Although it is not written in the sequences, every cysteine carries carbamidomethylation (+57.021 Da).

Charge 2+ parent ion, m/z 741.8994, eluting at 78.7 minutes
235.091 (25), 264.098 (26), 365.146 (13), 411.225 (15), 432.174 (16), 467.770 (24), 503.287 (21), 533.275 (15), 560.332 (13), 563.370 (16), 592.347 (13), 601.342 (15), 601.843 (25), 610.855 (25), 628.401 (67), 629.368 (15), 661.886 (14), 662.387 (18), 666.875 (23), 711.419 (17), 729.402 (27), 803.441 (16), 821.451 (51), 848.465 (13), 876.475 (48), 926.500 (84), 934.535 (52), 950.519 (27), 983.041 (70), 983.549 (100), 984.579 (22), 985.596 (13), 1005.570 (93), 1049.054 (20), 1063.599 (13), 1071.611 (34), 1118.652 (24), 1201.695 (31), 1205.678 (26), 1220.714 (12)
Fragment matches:
264.098 → y2
365.146 → y3
411.225 → b7++
467.770 → b8++
503.287 → b9++
601.342 → b11-H2O++
601.843 → b11-NH3++
666.875 → b12-H2O++
803.441 → b7-H2O
821.451 → b7
934.535 → b8
1005.570 → b9
1118.652 → b10
1201.695 → b11-H2O
Putative IDs:
1. LHLNLTELALTMN	85%
2. another sequence or form	15%
Modifications: none; Formula: C65H111N17O20S; Calculated mass: 1481.7912 Da; Protein match: Nck-associated protein 1-like (NCKAP1L, P55160); Residues: 679-691; Species: Homo sapiens

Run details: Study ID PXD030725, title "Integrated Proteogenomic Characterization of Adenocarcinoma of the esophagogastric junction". Material from Homo sapiens was analysed. Sample details: material: esophagogastric junction tissue. The peptides result from digestion with trypsin. Spectrometer: autoflex.